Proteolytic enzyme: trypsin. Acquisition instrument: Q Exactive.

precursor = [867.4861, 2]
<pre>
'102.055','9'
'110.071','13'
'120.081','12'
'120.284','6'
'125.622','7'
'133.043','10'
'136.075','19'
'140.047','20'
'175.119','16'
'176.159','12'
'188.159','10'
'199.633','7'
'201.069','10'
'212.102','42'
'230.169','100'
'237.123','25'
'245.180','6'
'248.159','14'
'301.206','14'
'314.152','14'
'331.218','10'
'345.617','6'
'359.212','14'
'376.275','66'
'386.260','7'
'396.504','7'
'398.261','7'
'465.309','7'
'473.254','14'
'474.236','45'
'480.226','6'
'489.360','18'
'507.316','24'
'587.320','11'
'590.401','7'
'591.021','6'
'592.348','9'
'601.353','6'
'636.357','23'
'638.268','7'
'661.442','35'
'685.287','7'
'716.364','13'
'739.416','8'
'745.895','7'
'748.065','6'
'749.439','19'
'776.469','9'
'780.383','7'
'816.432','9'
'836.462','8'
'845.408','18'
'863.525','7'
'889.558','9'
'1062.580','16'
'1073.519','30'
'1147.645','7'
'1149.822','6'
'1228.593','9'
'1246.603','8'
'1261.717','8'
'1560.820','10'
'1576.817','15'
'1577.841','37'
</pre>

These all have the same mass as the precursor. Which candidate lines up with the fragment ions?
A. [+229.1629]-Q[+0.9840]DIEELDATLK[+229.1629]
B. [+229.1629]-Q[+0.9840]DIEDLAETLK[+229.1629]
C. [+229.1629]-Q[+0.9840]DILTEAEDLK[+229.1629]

Answer: A ([+229.1629]-Q[+0.9840]DIEELDATLK[+229.1629]). Series b and y, matched ions: 13 for A, 8 for B and 6 for C.

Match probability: 0.99
Identified fragments:
  376.275 y1
  489.360 y2
  590.401 y3
  661.442 y4
  776.469 y5
  889.558 y6
  1147.645 y8
  359.212 b1
  474.236 b2
  587.320 b3
  716.364 b4
  845.408 b5
  1073.519 b7
  331.218 a1
  102.055 immonium E
  230.169 cleaved tag